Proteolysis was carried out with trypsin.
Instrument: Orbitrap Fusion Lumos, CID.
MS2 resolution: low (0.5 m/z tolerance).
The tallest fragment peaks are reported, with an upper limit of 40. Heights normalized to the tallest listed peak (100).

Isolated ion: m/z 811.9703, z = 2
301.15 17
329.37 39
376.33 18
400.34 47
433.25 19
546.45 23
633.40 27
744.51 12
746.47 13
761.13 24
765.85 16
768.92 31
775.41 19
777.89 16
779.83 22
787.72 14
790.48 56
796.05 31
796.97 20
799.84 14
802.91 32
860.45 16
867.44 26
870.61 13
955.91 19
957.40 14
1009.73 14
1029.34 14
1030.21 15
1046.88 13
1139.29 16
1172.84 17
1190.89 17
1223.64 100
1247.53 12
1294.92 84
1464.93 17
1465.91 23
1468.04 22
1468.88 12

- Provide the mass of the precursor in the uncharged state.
  Taking the proton mass 1.00728 off the m/z and then multiplying by 2 gives 1621.926 Da.

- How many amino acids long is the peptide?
  Its length is 11 residues.

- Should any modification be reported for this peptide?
  Yes, it bears a TMT 6/10/11-plex tag on the N-terminus and a TMT 6/10/11-plex tag on K11.

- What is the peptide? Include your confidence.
  [TMT6plex]-VAPMQSFSLGK[TMT6plex] (99%)

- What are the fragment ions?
  y1 376.33
y2 433.25
y3 546.45
y4 633.40
y6 867.44
y9 1223.64
y10 1294.92
b1 329.37
b2 400.34
b9 1190.89
b10 1247.53
a1 301.15
precursor-H2O 2+ 802.91

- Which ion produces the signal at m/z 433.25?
  Ion y2 is the peak at m/z 433.25: the last 2 residues (GK), charge 1+.